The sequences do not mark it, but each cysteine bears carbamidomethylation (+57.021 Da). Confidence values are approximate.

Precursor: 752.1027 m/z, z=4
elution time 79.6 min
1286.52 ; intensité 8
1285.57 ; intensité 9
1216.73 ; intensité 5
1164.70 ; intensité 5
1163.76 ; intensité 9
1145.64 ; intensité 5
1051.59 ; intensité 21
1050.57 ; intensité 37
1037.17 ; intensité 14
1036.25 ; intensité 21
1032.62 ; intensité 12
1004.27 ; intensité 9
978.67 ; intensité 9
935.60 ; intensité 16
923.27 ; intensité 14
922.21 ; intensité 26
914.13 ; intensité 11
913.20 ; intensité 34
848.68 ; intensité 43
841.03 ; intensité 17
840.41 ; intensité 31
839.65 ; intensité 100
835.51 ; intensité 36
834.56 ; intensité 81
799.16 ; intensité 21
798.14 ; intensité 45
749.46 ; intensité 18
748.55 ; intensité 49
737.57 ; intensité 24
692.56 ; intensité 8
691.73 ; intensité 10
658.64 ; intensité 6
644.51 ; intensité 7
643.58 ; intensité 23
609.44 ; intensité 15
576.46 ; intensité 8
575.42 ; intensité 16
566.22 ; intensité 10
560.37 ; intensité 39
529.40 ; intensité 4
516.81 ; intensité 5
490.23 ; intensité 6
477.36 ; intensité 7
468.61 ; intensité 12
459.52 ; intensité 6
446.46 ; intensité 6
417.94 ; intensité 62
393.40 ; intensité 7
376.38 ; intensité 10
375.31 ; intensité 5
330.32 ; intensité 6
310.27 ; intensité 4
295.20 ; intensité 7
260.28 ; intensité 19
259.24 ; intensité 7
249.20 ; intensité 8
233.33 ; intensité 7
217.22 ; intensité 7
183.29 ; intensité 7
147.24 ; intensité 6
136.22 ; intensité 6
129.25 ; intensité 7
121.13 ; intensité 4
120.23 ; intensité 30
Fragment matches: y1+ at 147.24, y2+ at 260.28, y3+ at 375.31, y4+ at 446.46, y5+ at 609.44, y7+ at 737.57, y8+ at 834.56, y8++ at 417.94, y9+ at 935.60, y9++ at 468.61, y10+ at 1050.57, b2+ at 295.20, b10+ at 1285.57, b10++ at 643.58, b12++ at 748.55, b13++ at 798.14, b14++ at 848.68, b14+++ at 566.22, b15++ at 922.21, b16++ at 978.67, b17++ at 1036.25, y1-H2O+ at 129.25, y10-H2O+ at 1032.62, y11-H2O+ at 1145.64, b14-H2O++ at 839.65, b15-H2O++ at 913.20, y11+ or b20++ at 1163.76, imm F at 120.23, imm Y at 136.22, y8+ isotope at 835.51, y10+ isotope at 1051.59, b10+ isotope at 1286.52
Best hit: M[Oxidation]M[Oxidation]YYADHHGFPIVTFIDTPGAYADLK
Reliability: very high, 99%
Other candidates: n/a
Calculated monoisotopic mass: 3004.3776 Da
Precursor mass error: +1.4 ppm
Explained intensity: 70%
Cleavages seen: 15 of 25
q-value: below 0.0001
Residues the ladder does not order: Y3-F10, P11-I12, G20-A21

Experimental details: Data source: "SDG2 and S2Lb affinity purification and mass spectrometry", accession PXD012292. The sample derives from Arabidopsis thaliana. Conditions of this sample: material: seedlings; time: 10 days old. Protease used: trypsin. MS used: Orbitrap Fusion. Expect fragment mass errors of up to 0.5 m/z.